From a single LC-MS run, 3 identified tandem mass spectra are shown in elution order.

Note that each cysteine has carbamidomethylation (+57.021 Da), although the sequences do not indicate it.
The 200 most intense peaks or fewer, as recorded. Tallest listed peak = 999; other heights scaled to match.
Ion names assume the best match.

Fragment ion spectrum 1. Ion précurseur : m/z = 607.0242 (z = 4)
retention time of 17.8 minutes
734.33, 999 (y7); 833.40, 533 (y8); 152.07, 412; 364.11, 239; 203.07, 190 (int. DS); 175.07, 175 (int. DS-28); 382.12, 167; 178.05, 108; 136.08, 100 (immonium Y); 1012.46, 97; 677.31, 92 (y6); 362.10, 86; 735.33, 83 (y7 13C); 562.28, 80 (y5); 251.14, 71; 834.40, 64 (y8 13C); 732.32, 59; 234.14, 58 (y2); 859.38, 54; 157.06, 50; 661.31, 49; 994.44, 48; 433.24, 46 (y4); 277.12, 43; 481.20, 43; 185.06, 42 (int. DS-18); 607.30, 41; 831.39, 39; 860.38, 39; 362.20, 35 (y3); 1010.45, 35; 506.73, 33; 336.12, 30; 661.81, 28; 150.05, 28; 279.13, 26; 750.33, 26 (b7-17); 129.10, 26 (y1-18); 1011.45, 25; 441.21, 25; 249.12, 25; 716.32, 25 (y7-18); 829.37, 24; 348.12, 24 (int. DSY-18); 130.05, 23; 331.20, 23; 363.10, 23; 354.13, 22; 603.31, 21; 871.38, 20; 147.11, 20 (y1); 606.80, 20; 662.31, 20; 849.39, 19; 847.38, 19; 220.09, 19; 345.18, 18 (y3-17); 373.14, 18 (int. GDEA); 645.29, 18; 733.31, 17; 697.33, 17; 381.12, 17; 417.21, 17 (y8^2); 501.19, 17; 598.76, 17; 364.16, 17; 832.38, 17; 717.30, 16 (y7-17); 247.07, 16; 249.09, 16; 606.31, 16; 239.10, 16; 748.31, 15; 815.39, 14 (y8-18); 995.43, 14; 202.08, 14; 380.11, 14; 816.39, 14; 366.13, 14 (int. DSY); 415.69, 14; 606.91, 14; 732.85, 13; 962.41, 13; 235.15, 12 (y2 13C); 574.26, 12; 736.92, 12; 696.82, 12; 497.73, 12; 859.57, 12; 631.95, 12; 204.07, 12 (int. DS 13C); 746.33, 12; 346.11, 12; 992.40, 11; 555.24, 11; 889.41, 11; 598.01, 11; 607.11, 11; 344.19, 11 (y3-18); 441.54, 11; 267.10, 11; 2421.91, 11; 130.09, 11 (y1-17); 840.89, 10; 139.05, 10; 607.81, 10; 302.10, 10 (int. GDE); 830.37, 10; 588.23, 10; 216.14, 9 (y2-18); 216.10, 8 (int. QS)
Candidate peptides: {"(+42.01)-HQGVM(+15.99)VGM(+15.99)GQKDSYVGDEAQSK": "strong"}
Monoisotopic mass: 2424.0686 Da; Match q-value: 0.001

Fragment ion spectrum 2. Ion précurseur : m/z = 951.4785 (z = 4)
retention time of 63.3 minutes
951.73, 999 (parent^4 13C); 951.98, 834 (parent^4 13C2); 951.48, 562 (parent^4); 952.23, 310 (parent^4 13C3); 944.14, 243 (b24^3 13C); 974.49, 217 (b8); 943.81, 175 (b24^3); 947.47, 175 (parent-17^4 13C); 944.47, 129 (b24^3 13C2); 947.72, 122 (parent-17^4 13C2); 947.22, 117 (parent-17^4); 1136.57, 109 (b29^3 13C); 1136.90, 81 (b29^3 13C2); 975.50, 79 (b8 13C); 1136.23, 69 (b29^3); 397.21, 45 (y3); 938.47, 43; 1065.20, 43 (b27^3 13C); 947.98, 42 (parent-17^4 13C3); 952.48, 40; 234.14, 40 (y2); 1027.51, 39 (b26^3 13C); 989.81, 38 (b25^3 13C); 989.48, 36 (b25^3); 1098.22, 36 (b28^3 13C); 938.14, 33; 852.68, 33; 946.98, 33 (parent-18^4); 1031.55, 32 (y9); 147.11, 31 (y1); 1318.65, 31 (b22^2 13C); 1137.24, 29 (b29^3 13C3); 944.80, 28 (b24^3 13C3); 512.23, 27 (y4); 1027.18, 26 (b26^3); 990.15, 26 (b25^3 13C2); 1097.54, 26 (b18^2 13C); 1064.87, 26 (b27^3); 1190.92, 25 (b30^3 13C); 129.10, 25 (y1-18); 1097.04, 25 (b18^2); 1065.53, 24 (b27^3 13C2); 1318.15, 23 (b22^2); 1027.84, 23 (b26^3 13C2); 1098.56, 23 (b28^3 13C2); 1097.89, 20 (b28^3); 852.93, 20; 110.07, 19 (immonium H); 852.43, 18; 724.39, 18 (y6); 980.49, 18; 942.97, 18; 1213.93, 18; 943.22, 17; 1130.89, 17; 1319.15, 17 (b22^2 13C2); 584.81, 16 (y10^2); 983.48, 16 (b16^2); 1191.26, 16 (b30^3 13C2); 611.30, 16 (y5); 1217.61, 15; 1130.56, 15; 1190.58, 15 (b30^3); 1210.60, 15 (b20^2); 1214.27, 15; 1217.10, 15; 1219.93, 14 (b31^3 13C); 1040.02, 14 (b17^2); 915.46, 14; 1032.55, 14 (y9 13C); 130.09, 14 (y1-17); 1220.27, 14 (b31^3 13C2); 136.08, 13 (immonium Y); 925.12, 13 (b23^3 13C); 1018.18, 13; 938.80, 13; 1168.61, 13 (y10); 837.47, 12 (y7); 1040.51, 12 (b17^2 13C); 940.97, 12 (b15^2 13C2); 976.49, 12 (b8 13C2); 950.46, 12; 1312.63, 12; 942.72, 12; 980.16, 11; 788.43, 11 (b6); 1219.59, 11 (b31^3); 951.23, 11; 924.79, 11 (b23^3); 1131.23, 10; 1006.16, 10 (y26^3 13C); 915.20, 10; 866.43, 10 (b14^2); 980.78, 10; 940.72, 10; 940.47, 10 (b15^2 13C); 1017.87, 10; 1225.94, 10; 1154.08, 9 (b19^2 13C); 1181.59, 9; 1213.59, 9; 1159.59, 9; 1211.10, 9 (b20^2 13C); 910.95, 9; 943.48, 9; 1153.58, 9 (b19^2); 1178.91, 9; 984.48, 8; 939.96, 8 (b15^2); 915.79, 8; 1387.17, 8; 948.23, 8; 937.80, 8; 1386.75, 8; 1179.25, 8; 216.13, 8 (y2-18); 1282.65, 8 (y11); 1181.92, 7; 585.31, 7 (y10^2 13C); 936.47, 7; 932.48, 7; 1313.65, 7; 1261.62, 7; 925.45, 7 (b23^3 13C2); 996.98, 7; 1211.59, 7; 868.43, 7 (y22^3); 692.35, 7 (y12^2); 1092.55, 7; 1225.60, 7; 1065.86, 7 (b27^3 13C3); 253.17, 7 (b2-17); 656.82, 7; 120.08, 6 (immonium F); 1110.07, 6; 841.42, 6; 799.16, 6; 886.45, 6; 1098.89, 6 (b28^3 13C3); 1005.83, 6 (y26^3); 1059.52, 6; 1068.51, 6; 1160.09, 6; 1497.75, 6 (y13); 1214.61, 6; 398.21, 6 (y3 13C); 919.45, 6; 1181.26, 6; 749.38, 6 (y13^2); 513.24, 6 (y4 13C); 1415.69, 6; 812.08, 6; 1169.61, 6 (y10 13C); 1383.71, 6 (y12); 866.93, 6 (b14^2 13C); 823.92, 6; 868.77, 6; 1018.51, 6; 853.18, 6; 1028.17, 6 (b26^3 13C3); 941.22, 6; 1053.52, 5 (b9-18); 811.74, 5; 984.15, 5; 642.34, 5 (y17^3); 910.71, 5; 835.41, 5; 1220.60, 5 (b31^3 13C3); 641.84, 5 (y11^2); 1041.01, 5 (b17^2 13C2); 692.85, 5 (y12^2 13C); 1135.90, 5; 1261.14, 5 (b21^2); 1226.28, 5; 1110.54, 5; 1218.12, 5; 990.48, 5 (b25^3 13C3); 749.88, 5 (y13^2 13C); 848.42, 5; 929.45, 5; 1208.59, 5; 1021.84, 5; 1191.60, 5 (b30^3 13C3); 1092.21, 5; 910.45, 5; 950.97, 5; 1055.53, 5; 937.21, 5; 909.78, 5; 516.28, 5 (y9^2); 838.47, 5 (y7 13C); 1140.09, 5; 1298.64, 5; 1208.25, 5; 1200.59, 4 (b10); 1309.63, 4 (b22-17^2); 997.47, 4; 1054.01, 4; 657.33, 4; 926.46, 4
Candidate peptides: {"LRELFEADPERFNNFSLNLNTNHGHILVDYSK": "very strong"}
Monoisotopic mass: 3801.8863 Da; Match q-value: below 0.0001

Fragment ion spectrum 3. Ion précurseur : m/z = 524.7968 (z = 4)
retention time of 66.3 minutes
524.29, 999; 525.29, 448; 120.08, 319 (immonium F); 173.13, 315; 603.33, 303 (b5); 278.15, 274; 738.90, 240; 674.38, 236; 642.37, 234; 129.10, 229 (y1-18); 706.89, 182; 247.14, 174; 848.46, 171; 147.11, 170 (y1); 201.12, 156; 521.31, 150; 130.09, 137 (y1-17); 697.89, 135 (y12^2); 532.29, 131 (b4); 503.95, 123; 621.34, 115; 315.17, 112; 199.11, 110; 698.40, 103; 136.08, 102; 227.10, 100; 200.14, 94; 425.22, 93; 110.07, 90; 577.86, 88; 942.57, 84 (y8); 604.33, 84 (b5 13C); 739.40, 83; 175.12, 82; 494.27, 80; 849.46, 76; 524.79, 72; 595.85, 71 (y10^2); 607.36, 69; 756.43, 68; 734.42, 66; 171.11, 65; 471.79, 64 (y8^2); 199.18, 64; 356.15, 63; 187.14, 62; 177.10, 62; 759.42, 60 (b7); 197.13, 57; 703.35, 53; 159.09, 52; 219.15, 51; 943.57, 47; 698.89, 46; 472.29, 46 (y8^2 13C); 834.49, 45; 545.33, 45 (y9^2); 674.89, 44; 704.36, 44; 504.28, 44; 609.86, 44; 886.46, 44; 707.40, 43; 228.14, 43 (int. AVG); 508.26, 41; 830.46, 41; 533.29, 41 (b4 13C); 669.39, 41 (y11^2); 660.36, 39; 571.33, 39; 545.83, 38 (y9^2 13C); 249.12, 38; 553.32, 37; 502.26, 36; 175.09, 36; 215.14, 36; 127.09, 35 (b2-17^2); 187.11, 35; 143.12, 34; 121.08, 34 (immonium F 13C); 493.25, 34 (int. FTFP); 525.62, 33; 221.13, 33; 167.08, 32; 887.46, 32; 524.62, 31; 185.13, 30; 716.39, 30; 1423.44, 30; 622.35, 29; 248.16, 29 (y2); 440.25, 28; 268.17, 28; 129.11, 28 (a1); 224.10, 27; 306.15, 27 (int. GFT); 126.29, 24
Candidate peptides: {"RIFDAVGFTFPNRLLTTK": "very strong"}
Monoisotopic mass: 2095.1578 Da; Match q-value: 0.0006

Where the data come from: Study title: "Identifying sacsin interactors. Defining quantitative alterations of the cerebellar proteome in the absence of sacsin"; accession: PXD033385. Species in the dataset: Homo sapiens and Mus musculus. Recorded for this sample: strain: C57BL/6; material: cerebellum; genotype: wild type; extract: whole tissue lysate (8 M urea); method: Orbitrap Exploris 480. Enzymatic digestion was performed using trypsin. Fragmentation technique: HCD.